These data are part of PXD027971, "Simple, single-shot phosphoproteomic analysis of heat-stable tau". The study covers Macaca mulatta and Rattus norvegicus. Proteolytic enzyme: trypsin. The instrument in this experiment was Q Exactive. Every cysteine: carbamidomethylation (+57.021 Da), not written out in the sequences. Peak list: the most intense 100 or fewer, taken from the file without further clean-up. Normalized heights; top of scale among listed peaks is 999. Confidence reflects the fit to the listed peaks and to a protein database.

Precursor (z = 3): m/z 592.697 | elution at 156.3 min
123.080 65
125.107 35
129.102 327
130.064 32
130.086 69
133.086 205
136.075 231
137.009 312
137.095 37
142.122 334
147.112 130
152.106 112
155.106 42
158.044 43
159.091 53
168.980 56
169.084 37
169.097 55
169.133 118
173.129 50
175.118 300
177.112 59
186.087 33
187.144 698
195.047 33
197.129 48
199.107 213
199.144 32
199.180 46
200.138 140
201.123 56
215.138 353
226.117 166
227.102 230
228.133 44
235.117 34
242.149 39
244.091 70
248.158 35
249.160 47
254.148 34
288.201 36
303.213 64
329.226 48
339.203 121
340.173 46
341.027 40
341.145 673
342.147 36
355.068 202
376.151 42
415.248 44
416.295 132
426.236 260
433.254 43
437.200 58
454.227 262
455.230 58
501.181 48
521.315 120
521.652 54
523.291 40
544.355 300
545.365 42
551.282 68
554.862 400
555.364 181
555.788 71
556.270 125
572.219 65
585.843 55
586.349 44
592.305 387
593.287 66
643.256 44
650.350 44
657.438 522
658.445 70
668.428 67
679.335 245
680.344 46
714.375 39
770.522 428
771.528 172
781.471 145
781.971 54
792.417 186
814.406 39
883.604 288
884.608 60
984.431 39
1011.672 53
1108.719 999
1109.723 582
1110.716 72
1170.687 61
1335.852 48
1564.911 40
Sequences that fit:
1. ITPENLPQILLQLKR - confident, 99%
PTMs: none; Elemental formula: C81H142N22O22; Theoretical neutral mass: 1775.0669 Da; Matched intensity: 63%; Residues the ladder does not order: I1-T2, P3-E4, N5-L6
Ion assignments:
175.118,y1
187.144,a2
197.129,b2-H2O
199.107,internal TP
200.138,y3-NH3++
215.138,b2
226.117,internal PQ
227.102,internal PE
228.133,internal NL
242.149,internal QI
244.091,internal EN
303.213,y2
329.226,y5++
339.203,internal LPQ
341.145,internal PEN
342.147,internal PEN iso1
416.295,y3
454.227,internal PENL
455.230,internal PENL iso1
521.315,y13+++
521.652,y13+++ iso1
544.355,y4
551.282,internal PENLP
554.862,y9++
555.364,y9++ iso1
650.350,b6-H2O
657.438,y5
658.445,y5 iso1
668.428,y11++
679.335,internal PENLPQ
680.344,internal PENLPQ iso1
770.522,y6
771.528,y6 iso1
781.471,y13++
781.971,y13++ iso1
883.604,y7
884.608,y7 iso1
1011.672,y8
1108.719,y9
1109.723,y9 iso1
1335.852,y11